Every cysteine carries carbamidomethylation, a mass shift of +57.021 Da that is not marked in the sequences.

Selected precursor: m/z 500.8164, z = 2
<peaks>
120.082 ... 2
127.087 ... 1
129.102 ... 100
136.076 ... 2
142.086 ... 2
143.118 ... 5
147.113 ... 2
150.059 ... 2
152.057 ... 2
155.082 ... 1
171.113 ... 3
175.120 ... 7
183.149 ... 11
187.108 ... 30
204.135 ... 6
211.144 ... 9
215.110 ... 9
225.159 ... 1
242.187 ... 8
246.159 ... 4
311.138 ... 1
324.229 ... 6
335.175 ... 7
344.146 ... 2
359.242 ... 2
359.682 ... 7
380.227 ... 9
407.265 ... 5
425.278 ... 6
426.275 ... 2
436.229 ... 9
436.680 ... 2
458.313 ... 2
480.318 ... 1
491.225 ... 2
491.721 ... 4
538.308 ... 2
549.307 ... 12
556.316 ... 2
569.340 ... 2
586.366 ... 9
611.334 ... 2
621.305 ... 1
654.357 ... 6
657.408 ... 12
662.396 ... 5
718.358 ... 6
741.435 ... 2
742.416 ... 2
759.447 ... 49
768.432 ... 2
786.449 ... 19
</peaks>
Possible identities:
#1 LKPILTMGK - 0.99
Theoretical neutral mass: 999.6151 Da
Share of listed intensity explained: 63%
Bond coverage: 7 of 8
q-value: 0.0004
From protein: Transcriptional regulator, TetR family (BruAb1_1377, Q57CC6)
Location: 146-154
Neutral mass: 999.618 Da
Ions assigned: 129.10 y1-H2O; 759.45 y7; 187.11 y2-NH3; 549.31 y5; 380.23 y7^2; 436.23 y4; 242.19 b2; 335.18 y3; 425.28 internal-PILT; 204.14 y2; 324.23 internal-PIL; 662.40 y6; 147.11 y1; 741.44 y7-H2O; 742.42 y7-NH3; 556.32 internal-PILTM; 225.16 b2-NH3
Probable second peptide in the scan: DVEAQVLAR, charge 2, m/z 500.78; its peaks: 175.12 y1; 246.16 y2; 344.15 b3; 359.24 y3; 458.31 y4; 586.37 y5; 657.41 y6; 786.45 y7

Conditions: Source organism: Brucella abortus. Sample conditions: strain: 104-M; material: cells. Protease used: trypsin. Instrument | Q Exactive.